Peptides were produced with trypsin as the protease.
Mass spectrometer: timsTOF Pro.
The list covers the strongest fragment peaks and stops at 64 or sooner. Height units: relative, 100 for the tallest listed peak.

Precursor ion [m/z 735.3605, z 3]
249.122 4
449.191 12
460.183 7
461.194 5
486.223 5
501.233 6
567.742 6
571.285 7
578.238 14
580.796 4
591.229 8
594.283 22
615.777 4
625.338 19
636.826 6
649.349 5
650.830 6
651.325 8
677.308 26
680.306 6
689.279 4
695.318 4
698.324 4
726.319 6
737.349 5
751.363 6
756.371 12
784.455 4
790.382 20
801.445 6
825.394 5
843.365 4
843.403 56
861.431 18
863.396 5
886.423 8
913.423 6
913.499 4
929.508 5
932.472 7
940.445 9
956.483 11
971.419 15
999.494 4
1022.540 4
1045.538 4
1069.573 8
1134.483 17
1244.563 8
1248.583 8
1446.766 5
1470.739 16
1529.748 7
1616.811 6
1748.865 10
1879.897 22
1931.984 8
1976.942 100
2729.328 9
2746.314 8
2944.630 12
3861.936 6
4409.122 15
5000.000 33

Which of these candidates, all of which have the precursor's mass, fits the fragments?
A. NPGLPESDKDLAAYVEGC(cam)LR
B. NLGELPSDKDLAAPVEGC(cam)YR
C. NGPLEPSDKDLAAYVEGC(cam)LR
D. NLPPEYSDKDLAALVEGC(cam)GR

Option D: NLPPEYSDKDLAALVEGC(cam)GR.

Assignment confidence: secure
Matched peaks: 449.191 y4; 578.238 y5; 580.796 y11²⁺; 677.308 y6; 689.279 int PPEYSD; 737.349 y14-NH3²⁺; 790.382 y7; 843.403 y8-H2O; 861.431 y8; 932.472 y9; 940.445 y17²⁺; 1045.538 y10; 1879.897 y17; 1976.942 y18